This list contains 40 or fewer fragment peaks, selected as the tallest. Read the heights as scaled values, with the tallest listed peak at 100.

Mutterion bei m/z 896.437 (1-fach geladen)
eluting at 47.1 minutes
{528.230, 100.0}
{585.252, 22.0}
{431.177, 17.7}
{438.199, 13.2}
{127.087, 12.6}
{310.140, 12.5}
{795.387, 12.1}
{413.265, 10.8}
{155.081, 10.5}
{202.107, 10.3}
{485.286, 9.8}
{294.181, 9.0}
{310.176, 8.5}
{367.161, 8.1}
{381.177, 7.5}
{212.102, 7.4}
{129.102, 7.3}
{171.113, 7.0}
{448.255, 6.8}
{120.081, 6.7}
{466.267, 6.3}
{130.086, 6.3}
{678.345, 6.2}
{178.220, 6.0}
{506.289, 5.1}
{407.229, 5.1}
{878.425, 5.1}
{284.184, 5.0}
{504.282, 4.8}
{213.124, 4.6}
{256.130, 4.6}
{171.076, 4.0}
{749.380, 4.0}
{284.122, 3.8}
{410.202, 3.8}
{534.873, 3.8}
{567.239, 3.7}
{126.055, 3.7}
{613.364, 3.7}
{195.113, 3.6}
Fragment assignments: 431.177 [y4] | 528.230 [y5 +P] | 585.252 [y6 +G] | 795.387 [y8 +PL] | 466.267 [b5] | 678.345 [b7 +PD] | 749.380 [b8 +A] | 567.239 [y6-H2O] | 448.255 [b5-H2O] | 171.113 [a2] | 878.425 [parent-H2O] | 127.087 [internal GP-CO] | 155.081 [internal GP] | 195.113 [internal PP] | 284.122 [internal PDA] | 310.140 [internal PPD] | 367.161 [internal GPPD] | 381.177 [internal PPDA]
Candidate: TPLGPPDAE (almost certain)
Modifications: none | Monoisotopic mass: 895.4287 Da | Explained intensity: 63% | Backbone bonds with an ion: 6 of 8 | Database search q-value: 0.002 | Source protein: HLA class II histocompatibility antigen, DQ beta 1 chain (HLA-DQB1, P01920) | Position in protein: 83-91 | Species: Homo sapiens | Neutral mass: 895.430 Da

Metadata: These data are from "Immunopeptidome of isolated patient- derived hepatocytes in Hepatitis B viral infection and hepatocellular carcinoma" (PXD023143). Source species: Homo sapiens. Enzyme field: none; sample not digested. Acquired on Orbitrap Fusion Lumos with HCD.